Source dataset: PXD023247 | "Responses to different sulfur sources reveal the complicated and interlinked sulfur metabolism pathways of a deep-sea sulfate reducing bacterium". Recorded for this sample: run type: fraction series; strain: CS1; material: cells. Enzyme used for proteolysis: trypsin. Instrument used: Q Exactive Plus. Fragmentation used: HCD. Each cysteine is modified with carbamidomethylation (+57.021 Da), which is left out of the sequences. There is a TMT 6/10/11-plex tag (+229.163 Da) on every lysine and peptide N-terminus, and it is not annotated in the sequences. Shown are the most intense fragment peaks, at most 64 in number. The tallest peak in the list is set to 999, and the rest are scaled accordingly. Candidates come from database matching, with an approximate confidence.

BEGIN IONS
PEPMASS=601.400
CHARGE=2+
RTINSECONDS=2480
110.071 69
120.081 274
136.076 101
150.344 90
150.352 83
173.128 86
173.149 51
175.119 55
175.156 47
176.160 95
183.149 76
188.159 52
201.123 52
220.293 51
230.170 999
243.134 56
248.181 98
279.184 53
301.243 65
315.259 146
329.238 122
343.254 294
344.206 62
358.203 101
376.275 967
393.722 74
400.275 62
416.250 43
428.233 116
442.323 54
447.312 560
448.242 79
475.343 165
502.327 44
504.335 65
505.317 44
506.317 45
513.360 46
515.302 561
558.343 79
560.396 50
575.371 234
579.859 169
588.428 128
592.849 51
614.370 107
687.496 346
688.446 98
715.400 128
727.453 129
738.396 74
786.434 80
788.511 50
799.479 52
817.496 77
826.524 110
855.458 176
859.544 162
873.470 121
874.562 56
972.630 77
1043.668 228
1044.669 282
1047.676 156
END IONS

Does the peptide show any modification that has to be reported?
Negative.

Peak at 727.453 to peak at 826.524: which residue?
The observed gap, 99.071, agrees with the residue mass of valine (V), 99.068.

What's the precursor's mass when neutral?
It comes to 1200.785 Da, via (m/z − 1.00728) × 2.

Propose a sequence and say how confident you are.
LGDVLVK
How sure: 99%
Next best: none

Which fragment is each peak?
230.170 (tag ion) | 376.275 (y1) | 515.302 (b3) | 687.496 (y4) | 343.254 (b1) | 475.343 (y2) | 859.544 (y6) | 315.259 (a1) | 727.453 (b5) | 588.428 (y3) | 826.524 (b6) | 614.370 (b4) | 400.275 (b2)

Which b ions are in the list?
b1, b2, b3, b4, b5 and b6.

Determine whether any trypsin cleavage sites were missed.
No.

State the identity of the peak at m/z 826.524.
Ion: b6. m/z: 826.524. Corresponds to the first 6 residues (LGDVLV), charge 1+.

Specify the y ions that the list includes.
y1, y2, y3, y4 and y6.